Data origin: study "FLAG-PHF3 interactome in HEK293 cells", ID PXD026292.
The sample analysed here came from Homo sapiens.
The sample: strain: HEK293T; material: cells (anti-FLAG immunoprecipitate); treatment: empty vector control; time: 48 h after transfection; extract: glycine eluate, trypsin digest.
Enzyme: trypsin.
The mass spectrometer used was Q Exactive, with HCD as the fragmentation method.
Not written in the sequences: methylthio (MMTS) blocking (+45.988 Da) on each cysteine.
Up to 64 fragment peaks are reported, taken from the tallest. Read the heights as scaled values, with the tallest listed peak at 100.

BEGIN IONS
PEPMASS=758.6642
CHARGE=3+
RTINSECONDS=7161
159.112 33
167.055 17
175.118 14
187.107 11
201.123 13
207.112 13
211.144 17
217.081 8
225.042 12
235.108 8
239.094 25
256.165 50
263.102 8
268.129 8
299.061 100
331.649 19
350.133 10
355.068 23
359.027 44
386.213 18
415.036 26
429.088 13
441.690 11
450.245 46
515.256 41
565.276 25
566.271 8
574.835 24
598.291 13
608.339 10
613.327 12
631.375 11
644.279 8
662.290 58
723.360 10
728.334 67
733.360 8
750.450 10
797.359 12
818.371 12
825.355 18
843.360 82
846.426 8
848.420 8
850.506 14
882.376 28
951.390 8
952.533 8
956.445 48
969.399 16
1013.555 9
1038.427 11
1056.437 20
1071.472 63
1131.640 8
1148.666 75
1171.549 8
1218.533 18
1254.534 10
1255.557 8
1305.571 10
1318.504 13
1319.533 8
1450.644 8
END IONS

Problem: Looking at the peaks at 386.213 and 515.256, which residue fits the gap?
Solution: The observed gap, 129.043, agrees with the residue mass of glutamate (E), 129.043.

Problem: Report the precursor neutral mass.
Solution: It comes to 2272.971 Da, via (m/z − 1.00728) × 3.

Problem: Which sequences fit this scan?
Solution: RSAAEM(ox)YGSSFDLDYDFQR
Estimated probability: 99%

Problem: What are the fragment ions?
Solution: y6 (843.360), y5 (728.334), y8 (1071.472), b6 (662.290), y7 (956.445), y3 (450.245), b5 (515.256), b8 (882.376), y4 (565.276), b10 (1056.437), b6++ (331.649), b7 (825.355), y9 (1218.533), b4 (386.213), b9 (969.399), y1 (175.118), int. SF-CO (207.112), b6-CH4SO (598.291), b8-CH4SO (818.371), a7 (797.359), b8++ (441.690), b10-H2O (1038.427), int. SFD (350.133), b12-CH4SO (1254.534), y10 (1305.571), b9-H2O (951.390), b6-H2O (644.279), int. FD (263.102), int. SF (235.108)

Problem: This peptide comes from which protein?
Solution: Isoform C1 of Heterogeneous nuclear ribonucleoproteins C1/C2 (HNRNPC, P07910-2), residues 99 to 117.